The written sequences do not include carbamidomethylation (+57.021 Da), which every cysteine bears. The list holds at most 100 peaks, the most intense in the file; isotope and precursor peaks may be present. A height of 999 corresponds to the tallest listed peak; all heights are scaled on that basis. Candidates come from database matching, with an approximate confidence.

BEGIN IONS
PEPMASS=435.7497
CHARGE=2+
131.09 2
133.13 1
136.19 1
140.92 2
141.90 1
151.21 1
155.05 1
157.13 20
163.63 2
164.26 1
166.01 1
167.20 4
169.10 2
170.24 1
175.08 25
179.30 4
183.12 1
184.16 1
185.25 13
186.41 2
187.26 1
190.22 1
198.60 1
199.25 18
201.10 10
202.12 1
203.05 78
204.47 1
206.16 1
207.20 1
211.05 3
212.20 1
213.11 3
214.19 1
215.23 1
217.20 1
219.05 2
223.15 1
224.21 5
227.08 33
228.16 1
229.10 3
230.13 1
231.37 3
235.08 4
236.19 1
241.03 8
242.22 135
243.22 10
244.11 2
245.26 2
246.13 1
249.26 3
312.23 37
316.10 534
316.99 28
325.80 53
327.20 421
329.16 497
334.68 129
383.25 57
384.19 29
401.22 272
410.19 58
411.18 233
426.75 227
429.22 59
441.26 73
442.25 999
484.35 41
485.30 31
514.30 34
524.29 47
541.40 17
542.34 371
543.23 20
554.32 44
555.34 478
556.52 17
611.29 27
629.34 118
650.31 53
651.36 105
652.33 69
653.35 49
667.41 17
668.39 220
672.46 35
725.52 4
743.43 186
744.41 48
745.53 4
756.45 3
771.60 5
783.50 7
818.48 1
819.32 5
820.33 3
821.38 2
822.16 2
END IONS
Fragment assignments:
ion	m/z
y2+ +GR[Label:13C(6)15N(4)]	242.22
y3+ +S	329.16
y4+ +L	442.25
y5+ +L	555.34
y6+ +L	668.39
y6++	334.68
b2+ +SD	203.05
b3+ +L	316.10
b4+ +L	429.22
b5+ +L	542.34
b6+ +S	629.34
y3-NH3+	312.23
y6-NH3+	651.36
y7-H2O++	383.25
b4-H2O+	411.18
b5-H2O+	524.29
b6-H2O+	611.29
a2+	175.08
a4+	401.22
a5+	514.30
precursor-H2O++	426.75
b5+ 13C	543.23
y5+ 13C	556.52
Best candidate: SDLLLSGR[Label:13C(6)15N(4)] (firm, 99%)
Molecular formula: C30[13C]6H65N7[15N]4O13 | Calculated monoisotopic mass: 869.4846 Da | Matched intensity: 76% | Protein: Protein arginine N-methyltransferase 5 (PRMT5, O14744) | Location: 69-76 | Order not shown by the fragments: S1-D2, G7-R8

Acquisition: The sample was obtained from Homo sapiens. Experimental condition: strain: HEK293 Flp-In T-REx; material: GFP-Trap immunoprecipitate from whole-cell extract; treatment: doxycycline induction of GFP-tagged bait; time: 3 h induction; extract: SDS-PAGE gel slices, in-gel trypsin digest; mixed silac conditions: parental control cells (light), GFP-NHP2 (medium), GFP-GAR1 (heavy). Proteolytic enzyme: trypsin. Run on LTQ Orbitrap Elite. Low-resolution MS/MS; allow 0.5 m/z on fragment masses.